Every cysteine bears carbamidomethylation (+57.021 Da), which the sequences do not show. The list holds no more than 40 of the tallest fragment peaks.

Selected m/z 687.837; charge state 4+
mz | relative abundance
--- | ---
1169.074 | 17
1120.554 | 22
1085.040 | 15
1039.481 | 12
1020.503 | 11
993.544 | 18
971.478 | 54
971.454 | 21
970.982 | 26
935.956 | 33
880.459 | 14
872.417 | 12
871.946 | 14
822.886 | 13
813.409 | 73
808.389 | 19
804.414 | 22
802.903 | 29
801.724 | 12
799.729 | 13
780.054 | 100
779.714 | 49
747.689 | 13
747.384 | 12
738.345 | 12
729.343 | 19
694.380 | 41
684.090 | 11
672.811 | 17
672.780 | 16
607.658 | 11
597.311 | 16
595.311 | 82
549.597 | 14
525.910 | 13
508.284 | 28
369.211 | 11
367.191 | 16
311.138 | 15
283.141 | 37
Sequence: YFTPAEVAQHNRPEDLWVSYLGR [high]
PTMs: none
Elemental formula: C126H182N34O36
Monoisotopic mass: 2747.3456 Da
Observed mass: 2747.319 Da
Labelled peaks: 508.284 y4 | 595.311 y5 | 694.380 y6 | 880.459 y7 | 993.544 y8 | 802.903 y13++ | 970.982 y16++ | 1020.503 y17++ | 1085.040 y18++ | 1120.554 y19++ | 747.384 y19+++ | 1169.074 y20++ | 779.714 y20+++ | 813.409 y21+++ | 311.138 b2 | 808.389 b7 | 747.689 b19+++ | 283.141 a2 | 780.054 y20+++ iso1 | 971.478 y16++ iso1

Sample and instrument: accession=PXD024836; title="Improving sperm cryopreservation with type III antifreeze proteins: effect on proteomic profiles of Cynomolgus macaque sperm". Conditions of this sample: organism: Macaca fascicularis; material: sperm. Protein cleavage by trypsin. Measured on timsTOF Pro.